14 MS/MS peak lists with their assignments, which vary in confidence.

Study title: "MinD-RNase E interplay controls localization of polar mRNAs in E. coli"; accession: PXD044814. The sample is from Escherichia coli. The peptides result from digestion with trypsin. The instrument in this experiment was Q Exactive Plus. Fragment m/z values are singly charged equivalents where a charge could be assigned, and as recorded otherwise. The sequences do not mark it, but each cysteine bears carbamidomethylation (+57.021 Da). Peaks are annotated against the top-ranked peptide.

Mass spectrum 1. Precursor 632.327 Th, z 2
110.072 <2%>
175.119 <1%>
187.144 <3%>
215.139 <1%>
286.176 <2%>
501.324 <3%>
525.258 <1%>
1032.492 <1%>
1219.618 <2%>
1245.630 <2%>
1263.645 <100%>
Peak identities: {"y1+": 175.119, "y4+": 501.324, "y10++": 525.258, "b2+": 215.139, "b3+": 286.176, "y10-NH3+": 1032.492, "a2+": 187.144, "p+": 1263.645}
Sequence: TIAMGSSDGLRR (probable)
Formula: C50H90N18O18S
Explained intensity: 95%
Backbone bonds with an ion: 4 of 11
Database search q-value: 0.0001
Source protein: ATP synthase subunit beta (atpD, P0ABB6)
Neutral mass: 1262.639 Da

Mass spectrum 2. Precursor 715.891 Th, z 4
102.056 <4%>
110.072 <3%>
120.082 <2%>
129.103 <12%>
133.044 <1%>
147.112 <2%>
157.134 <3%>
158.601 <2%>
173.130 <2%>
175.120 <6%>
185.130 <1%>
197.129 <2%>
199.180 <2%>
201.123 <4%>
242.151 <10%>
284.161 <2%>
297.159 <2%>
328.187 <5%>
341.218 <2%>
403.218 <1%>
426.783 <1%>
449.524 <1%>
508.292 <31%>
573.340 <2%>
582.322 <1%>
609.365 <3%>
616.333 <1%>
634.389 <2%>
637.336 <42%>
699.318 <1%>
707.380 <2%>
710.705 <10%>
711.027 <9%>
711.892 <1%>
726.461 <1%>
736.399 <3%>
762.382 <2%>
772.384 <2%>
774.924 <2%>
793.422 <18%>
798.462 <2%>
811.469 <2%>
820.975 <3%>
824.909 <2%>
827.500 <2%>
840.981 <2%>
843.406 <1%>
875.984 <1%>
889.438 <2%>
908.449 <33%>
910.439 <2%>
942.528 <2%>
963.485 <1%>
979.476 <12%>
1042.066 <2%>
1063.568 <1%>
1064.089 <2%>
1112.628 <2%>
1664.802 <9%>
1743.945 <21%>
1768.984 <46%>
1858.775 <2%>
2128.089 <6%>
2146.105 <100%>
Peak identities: {"y1+": 175.120, "y4+": 508.292, "y5+": 637.336, "y6+": 736.399, "y7+": 793.422, "y8+": 908.449, "y9+": 979.476, "b3+": 242.151, "b4+": 341.218, "b8+": 726.461, "b9+": 827.500, "b12+": 1112.628, "b19+": 1768.984, "b7-H2O+": 609.365, "b16-NH3++": 711.892, "b18-H2O++": 811.469, "b19-H2O++": 875.984, "internal AI-CO": 157.134, "internal VT-CO": 173.130, "internal AI": 185.130, "internal VT": 201.123, "imm. E": 102.056}
Sequence: GAIVTGKVTAVDAKGATVELADGVEGYLR (probable)
Formula: C125H210N34O42
Explained intensity: 50%
Backbone bonds with an ion: 13 of 28
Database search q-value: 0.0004
Source protein: Small ribosomal subunit protein bS1 (rpsA, P0AG69)
Neutral mass: 2859.535 Da

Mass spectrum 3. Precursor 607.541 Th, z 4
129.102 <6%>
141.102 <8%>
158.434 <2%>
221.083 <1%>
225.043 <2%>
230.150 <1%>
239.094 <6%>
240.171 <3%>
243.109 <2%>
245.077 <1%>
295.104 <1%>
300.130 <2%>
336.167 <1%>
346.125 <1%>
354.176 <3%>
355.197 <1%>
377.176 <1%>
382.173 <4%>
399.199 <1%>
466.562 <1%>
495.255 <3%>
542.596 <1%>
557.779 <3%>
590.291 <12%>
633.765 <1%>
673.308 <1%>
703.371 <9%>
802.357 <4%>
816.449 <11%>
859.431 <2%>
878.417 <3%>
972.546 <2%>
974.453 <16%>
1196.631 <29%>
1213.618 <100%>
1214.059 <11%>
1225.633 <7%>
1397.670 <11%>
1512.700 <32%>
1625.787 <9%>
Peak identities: {"y10+": 1225.633, "y12+": 1397.670, "y12+++": 466.562, "y13+": 1512.700, "y14+": 1625.787, "y14+++": 542.596, "b2+": 230.150, "b6+": 673.308, "b7+": 802.357}
Sequence: TKEANEEIDGDERPETSHLTR (probable)
Formula: C98H159N31O41
Explained intensity: 21%
Backbone bonds with an ion: 6 of 20
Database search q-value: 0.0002
Neutral mass: 2426.135 Da

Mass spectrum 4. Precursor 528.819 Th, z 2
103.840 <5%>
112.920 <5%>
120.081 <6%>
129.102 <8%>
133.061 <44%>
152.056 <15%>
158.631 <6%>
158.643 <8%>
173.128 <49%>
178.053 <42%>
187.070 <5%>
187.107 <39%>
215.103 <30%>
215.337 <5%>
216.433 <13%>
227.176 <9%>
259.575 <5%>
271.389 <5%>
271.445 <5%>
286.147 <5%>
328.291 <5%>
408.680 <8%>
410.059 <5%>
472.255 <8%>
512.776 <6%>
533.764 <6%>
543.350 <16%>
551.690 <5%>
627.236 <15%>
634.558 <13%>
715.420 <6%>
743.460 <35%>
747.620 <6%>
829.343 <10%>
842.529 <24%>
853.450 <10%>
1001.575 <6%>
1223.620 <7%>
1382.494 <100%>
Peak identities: {"y5+": 543.350, "y7+": 743.460, "y8+": 842.529, "b2+": 215.103, "y1-H2O+": 129.102, "a2+": 187.107}
Sequence: DVVSIPVTVK (probable)
Formula: C48H85N11O15
Explained intensity: 25%
Backbone bonds with an ion: 3 of 9
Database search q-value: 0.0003
Source protein: tRNA-dihydrouridine(20/20a) synthase (dusA, Q8X5V6)
Neutral mass: 1055.623 Da

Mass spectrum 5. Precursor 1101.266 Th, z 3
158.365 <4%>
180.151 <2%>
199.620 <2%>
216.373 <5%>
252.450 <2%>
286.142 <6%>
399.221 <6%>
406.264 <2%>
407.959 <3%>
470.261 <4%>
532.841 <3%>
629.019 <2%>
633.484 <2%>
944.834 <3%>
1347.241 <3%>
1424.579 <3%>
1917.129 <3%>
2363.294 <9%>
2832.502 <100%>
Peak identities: {"y23+": 2363.294, "y28+": 2832.502, "b3+": 286.142, "b4+": 399.221, "b5+": 470.261}
Sequence: GVELAPGESVPM[Oxidation]VGVVEKPKADVAPSNLAIVGR (uncertain)
Neutral mass: 3300.776 Da

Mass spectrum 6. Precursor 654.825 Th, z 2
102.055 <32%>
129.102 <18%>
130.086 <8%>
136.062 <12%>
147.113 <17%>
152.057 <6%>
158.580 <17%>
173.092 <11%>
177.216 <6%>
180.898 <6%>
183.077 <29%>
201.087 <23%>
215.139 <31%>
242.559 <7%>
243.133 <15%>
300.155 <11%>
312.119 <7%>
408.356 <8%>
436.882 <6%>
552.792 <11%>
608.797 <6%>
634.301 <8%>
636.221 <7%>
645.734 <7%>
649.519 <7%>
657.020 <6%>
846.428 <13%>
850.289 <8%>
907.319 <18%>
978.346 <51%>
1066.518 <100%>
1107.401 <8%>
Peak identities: {"y1+": 147.113, "y7+": 846.428, "y9+": 1066.518, "b2+": 243.133, "b3+": 300.155, "y1-H2O+": 129.102, "y1-NH3+": 130.086, "a2+": 215.139, "imm. E": 102.055}
Sequence: LEGYQEDQAKK (probable)
Formula: C56H89N15O21
Explained intensity: 47%
Backbone bonds with an ion: 4 of 10
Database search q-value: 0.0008
Source protein: Protein YdgA (ydgA, P77804)
Neutral mass: 1307.635 Da

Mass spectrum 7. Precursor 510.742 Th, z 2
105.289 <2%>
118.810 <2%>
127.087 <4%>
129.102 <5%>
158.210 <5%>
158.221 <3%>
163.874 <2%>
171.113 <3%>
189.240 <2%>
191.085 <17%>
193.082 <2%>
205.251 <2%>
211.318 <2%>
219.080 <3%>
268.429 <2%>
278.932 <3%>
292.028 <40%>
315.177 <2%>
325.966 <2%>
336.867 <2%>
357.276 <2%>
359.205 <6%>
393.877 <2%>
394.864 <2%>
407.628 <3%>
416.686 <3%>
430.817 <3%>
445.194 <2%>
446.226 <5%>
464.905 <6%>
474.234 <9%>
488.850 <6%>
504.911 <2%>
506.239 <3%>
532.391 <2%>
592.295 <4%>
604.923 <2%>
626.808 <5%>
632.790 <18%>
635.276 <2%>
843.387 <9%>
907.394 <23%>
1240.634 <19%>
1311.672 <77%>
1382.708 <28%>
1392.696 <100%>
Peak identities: {"y3+": 359.205, "y4+": 506.239, "y5+": 635.276, "y8+": 907.394, "b2+": 171.113, "y7-H2O++": 416.686, "y8-H2O++": 445.194}
Sequence: IGNTEM[Oxidation]PSR (probable)
Formula: C40H69N13O16S
Explained intensity: 9%
Backbone bonds with an ion: 5 of 8
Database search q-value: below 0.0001
Source protein: Energy-dependent translational throttle protein EttA (ettA, P0A9W4)
Neutral mass: 1019.469 Da

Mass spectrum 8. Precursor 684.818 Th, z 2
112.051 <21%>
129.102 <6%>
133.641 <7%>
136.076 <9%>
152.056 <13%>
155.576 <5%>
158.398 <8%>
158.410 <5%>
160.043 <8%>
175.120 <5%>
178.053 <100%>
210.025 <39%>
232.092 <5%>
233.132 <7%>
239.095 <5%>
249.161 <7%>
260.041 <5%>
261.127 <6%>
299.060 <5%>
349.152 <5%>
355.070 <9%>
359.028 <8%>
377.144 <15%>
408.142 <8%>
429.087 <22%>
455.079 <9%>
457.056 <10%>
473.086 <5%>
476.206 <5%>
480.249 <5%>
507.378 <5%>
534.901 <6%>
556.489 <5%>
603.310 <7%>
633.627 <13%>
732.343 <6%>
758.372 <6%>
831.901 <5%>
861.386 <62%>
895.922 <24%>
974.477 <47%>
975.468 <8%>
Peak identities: {"y1+": 175.120, "y5+": 603.310, "y6+": 732.343, "y7+": 861.386, "y8+": 974.477, "b3+": 232.092, "b4-H2O+": 377.144, "imm. Y": 136.076}
Sequence: SGSYLEEDDVVR (secure)
Formula: C57H89N15O24
Explained intensity: 28%
Backbone bonds with an ion: 6 of 11
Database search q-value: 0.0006
Source protein: Mannose-1-phosphate guanylyltransferase 1 (manC1, Q8X7P1)
Neutral mass: 1367.621 Da

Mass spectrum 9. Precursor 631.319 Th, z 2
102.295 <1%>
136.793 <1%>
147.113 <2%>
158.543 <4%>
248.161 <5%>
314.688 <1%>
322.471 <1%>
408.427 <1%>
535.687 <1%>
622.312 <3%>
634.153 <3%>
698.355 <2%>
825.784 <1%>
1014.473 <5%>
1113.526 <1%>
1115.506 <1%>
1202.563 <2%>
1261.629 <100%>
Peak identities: {"y1+": 147.113, "y2+": 248.161, "b6+": 698.355, "b9+": 1014.473, "b10+": 1115.506, "p-H2O++": 622.312, "p+": 1261.629}
Sequence: ANQRLDNMATK (probable)
Formula: C50H88N18O18S
Explained intensity: 87%
Backbone bonds with an ion: 3 of 10
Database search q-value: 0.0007
Source protein: Major outer membrane lipoprotein Lpp (lpp, P69778)
Neutral mass: 1260.623 Da

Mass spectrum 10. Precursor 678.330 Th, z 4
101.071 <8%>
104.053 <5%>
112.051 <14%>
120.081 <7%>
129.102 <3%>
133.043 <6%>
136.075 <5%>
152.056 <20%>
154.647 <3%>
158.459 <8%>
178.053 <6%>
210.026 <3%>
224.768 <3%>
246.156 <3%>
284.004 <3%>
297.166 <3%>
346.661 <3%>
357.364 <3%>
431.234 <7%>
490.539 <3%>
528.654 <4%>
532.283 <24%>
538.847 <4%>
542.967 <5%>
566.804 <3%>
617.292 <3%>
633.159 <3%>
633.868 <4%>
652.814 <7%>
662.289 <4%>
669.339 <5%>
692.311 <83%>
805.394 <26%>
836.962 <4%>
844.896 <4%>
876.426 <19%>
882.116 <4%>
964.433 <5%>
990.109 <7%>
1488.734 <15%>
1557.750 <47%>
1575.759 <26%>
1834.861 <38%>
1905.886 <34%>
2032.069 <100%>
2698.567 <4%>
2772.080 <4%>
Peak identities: {"y2+": 246.156, "y4+": 431.234, "y5+": 532.283, "y6+": 692.311, "y6++": 346.661, "y7+": 805.394, "y8+": 876.426, "b12++": 617.292, "b13++": 652.814, "b15+": 1488.734, "b16+": 1575.759, "b18+": 1834.861, "b19+": 1905.886, "b16-H2O+": 1557.750, "b17-H2O++": 844.896, "imm. Q": 101.071, "imm. M": 104.053, "imm. F": 120.081, "imm. C(cam)": 133.043, "imm. Y": 136.075}
Sequence: YGFTPPHAPGHAAIASMQAICTGQAR (probable)
Formula: C118H180N36O34S2
Explained intensity: 62%
Backbone bonds with an ion: 10 of 25
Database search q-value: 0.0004
Source protein: Protein YdeP (ydeP, P77561)
Neutral mass: 2709.291 Da

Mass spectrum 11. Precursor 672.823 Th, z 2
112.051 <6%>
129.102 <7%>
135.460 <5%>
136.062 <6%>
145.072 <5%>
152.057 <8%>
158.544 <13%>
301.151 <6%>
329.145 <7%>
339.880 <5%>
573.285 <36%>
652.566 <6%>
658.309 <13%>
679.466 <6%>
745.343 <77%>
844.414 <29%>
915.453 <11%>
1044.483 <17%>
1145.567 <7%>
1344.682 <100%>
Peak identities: {"y6+": 658.309, "y7+": 745.343, "y8+": 844.414, "y9+": 915.453, "y10+": 1044.483, "b3+": 301.151, "internal AQE": 329.145}
Sequence: TAQEAVSPDEAAR (probable)
Formula: C54H89N17O23
Explained intensity: 43%
Backbone bonds with an ion: 5 of 12
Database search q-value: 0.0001
Source protein: Mechanosensitive channel MscK (mscK, P77338)
Neutral mass: 1343.631 Da

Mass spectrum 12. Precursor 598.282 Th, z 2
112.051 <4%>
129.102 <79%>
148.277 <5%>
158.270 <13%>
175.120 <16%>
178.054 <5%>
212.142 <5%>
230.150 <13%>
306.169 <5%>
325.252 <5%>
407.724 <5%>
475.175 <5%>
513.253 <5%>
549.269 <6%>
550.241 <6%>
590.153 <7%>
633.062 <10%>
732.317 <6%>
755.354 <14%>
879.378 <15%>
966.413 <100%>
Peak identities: {"y1+": 175.120, "y5+": 732.317, "y6+": 879.378, "y7+": 966.413, "b2+": 230.150, "b2-H2O+": 212.142}
Sequence: TKSFYYCAR (secure)
Formula: C54H78N14O15S
Explained intensity: 47%
Backbone bonds with an ion: 4 of 8
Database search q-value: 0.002
Source protein: tRNA hydroxylation protein P (trhP, P76403)
Neutral mass: 1194.549 Da

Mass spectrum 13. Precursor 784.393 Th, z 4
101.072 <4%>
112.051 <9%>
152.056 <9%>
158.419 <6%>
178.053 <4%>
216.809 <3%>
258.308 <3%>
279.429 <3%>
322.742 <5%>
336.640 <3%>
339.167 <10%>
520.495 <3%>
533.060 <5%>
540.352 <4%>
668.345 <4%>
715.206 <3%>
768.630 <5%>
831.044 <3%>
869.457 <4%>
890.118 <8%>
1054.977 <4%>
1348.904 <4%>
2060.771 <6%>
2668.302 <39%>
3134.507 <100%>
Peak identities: {"y23+": 2668.302, "y23+++": 890.118, "b3+": 339.167, "imm. Q": 101.072}
Sequence: [Gln->pyro-Glu]-QVQQPVMDRYQQHGM[Oxidation]APLTQEQKPVAK (outside chance); or [Gln->pyro-Glu]-QVQQPVM[Oxidation]DRYQQHGMAPLTQEQKPVAK (outside chance)
Localization is not certain.
Neutral mass: 3133.543 Da

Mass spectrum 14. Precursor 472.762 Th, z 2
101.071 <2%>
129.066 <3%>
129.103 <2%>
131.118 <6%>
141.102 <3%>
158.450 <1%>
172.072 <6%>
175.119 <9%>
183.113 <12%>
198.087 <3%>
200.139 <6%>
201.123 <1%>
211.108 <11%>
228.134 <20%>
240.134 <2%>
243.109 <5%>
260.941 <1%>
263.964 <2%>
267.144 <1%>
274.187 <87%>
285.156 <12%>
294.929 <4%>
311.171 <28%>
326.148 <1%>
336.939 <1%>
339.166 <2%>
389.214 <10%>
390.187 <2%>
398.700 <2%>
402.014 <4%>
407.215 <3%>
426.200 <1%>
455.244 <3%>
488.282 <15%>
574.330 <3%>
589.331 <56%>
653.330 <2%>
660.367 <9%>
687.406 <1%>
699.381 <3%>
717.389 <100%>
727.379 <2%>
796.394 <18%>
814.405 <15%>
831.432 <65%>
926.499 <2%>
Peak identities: {"y1+": 175.119, "y2+": 274.187, "y3+": 389.214, "y4+": 488.282, "y5+": 589.331, "y6+": 660.367, "y7+": 717.389, "y8+": 831.432, "b2+": 228.134, "b3+": 285.156, "y7-H2O+": 699.381, "y8-NH3+": 814.405, "y8-H2O++": 407.215, "b2-NH3+": 211.108, "b3-H2O+": 267.144, "b4-NH3+": 339.166, "b7-H2O+": 653.330, "a2+": 200.139, "internal GA-CO": 101.071, "internal GA": 129.066, "internal NG": 172.072, "internal TV-H2O": 183.113, "internal TV": 201.123, "internal NGA": 243.109}
Sequence: INGATVDVR (secure)
Formula: C39H69N13O14
Explained intensity: 83%
Backbone bonds with an ion: 8 of 8
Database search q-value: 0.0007
Source protein: dCTP deaminase (dcd, P63902)
Neutral mass: 943.509 Da